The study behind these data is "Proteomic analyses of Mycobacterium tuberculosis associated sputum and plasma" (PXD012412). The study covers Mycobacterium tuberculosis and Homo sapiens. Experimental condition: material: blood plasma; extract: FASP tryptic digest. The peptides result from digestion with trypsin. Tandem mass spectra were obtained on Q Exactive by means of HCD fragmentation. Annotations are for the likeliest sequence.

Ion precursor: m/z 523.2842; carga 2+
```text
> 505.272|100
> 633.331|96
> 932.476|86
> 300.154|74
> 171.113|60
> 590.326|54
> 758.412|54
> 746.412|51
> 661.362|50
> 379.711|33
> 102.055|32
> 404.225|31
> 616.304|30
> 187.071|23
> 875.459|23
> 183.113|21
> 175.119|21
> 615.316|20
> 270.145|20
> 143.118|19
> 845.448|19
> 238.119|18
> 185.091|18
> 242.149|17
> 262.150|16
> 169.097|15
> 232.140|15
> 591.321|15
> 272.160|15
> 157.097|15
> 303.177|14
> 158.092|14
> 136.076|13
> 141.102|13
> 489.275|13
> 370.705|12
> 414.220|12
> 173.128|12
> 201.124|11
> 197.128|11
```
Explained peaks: 505.272 y5, 633.331 y6, 932.476 y9, 300.154 b3, 171.113 b2, 746.412 y7, 102.055 imm E, 404.225 y4, 616.304 y6-NH3, 187.071 internal GE, 875.459 y8, 175.119 y1, 615.316 y6-H2O, 143.118 a2, 242.149 internal LQ, 232.140 y2, 272.160 a3, 303.177 y3, 158.092 y1-NH3
Proposed peptide: LGELQTTAGR (confidence 99%)
Modifications: none; Chemical formula: C43H76N14O16; Monoisotopic mass: 1044.5564 Da; Precursor mass error: -2.4 ppm; Matched intensity: 62%; Bonds covered: 9 of 9; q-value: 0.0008; Observed mass: 1044.554 Da; Residues the ladder does not order: none